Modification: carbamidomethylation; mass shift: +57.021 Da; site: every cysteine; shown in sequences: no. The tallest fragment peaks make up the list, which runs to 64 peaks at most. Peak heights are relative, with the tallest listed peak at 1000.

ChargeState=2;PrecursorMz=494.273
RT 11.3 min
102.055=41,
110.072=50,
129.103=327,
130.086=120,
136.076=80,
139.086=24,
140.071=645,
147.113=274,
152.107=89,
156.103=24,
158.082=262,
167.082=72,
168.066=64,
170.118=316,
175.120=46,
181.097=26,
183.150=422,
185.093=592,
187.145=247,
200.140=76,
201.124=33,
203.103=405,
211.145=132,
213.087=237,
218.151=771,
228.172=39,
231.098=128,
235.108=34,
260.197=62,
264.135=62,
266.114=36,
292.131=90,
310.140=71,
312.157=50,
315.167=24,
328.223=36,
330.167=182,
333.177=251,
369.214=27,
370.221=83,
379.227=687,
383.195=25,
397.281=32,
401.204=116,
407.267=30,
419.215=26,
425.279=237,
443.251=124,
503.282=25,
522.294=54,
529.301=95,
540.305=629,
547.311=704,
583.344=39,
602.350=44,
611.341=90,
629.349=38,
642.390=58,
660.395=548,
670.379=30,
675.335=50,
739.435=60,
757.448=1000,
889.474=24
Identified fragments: 757.45: y6; 218.15: y2; 547.31: y4; 379.23: y6^2; 540.31: int(PLK(hib)D); 660.40: y5; 183.15: int(PL-CO); 203.10: a2; 129.10: y1-H2O; 147.11: y1; 333.18: y3; 425.28: int(PLK(hib)); 213.09: b2-H2O; 330.17: int(K(hib)D); 211.15: int(PL); 231.10: b2; 443.25: int(LK(hib)D); 130.09: y1-NH3; 401.20: int(K(hib)DA); 529.30: y4-H2O; 611.34: int(PLK(hib)DA); 370.22: y6-H2O^2; 200.14: y2-H2O; 310.14: b3-H2O; 739.44: y6-H2O; 642.39: y5-H2O; 102.06: a1; 328.22: int(LK(hib)); 201.12: y2-NH3; 315.17: y3-H2O
Candidates:
1. ETPLK(hib)DAK 0.90
Modifications: hydroxyisobutyrylation on K5
Molecular formula: C43H74N10O16
Theoretical neutral mass: 986.5284 Da
Matched intensity: 70%
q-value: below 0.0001
Source protein: Microtubule-associated protein 1B (Map1b, P14873)
Protein positions: 701-708
Organism: Mus musculus

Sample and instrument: The sample originates from Mus musculus. The study examines how lactate accumulating during the ischemia stage of ischemic stroke affects brain injury through protein lysine lactylation. Label-free proteome and lactylproteome profiling compared mouse ischemic cortex from sham mice, mice after 6 h ischemia, and mice after 1.5 h ischemia plus 24 h reperfusion, with three replicates per group. The proteins underwent trypsin digestion. The instrument in this experiment was Q Exactive Plus; ions were fragmented by HCD.